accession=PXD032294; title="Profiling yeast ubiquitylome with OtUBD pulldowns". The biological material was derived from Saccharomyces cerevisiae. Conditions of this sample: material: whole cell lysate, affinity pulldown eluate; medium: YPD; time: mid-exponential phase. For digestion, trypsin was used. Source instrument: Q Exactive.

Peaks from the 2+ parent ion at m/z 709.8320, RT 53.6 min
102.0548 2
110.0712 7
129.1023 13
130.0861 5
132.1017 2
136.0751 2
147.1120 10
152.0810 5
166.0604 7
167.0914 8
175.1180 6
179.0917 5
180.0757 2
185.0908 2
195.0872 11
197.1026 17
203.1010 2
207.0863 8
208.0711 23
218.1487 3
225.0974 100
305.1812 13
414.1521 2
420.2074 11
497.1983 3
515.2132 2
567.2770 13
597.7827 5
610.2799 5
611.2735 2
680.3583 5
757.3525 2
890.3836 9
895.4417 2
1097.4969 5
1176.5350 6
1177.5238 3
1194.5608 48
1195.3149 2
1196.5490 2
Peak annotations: y1 +K 147.1120; y2 +A 218.1487; y3 +S 305.1812; y4 +N(deam) 420.2074; y5 +F 567.2770; y6 +I 680.3583; y8 +NT 895.4417; y10 +SD 1097.4969; y11 +P 1194.5608; y11^2+ 597.7827; b2 +SH 225.0974; y1-H2O 129.1023; y1-NH3 130.0861; y11-NH3 1177.5238; b2-H2O 207.0863; a2 197.1026; int. PS 185.0908; Imm-H 110.0712
Peptide: SHPSDNTIFN(deam)SAK (almost certain, 99%)
Molecular formula: C60H91N17O23
Precursor mass error: +1.5 ppm
Matched intensity: 71%
Bonds covered: 9 of 12
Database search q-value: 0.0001
Species: Saccharomyces cerevisiae
Order not fixed by the main ion series: S1-H2, S4-D5, N6-T7